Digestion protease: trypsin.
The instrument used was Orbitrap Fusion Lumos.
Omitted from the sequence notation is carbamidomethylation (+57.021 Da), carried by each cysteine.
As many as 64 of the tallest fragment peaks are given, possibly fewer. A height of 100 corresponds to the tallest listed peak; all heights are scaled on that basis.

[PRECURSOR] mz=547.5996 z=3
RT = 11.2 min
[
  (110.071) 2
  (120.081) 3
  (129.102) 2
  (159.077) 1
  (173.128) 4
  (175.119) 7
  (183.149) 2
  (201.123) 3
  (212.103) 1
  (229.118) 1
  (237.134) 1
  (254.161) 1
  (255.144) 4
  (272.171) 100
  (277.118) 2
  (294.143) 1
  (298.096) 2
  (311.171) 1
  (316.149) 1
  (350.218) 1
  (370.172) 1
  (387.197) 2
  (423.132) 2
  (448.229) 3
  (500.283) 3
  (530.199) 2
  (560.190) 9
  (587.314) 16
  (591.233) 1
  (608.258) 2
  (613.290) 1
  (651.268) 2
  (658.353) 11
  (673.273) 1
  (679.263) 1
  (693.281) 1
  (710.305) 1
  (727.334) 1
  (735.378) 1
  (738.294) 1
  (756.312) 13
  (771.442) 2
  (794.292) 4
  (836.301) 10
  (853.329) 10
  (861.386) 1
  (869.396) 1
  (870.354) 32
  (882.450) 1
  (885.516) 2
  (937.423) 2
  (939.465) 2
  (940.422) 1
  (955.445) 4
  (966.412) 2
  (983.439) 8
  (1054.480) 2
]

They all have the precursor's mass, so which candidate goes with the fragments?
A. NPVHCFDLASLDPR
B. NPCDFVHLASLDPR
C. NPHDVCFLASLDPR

A, which is NPVHCFDLASLDPR. Tally of matched b and y ions: 13 for A, 11 for B and 11 for C.

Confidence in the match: high, 99%
What each peak is:
- imm. H, 110.071
- imm. F, 120.081
- internal-AS, 159.077
- internal-SL-CO, 173.128
- y1, 175.119
- internal-SL, 201.123
- b2, 212.103
- internal-DL, 229.118
- internal-VH, 237.134
- y2-H2O, 254.161
- y2-NH3, 255.144
- y2, 272.171
- b3-NH3, 294.143
- internal-HC, 298.096
- b3, 311.171
- internal-SLD, 316.149
- y3-NH3, 370.172
- y3, 387.197
- internal-CFD, 423.132
- b4, 448.229
- y4, 500.283
- internal-HCFD, 560.190
- y5, 587.314
- b5-NH3, 591.233
- b5, 608.258
- y6, 658.353
- b6-NH3, 738.294
- internal-PVHCFD, 756.312
- b7-NH3, 853.329
- b7, 870.354
- a8, 955.445
- b8-NH3, 966.412
- b8, 983.439
- b9, 1054.480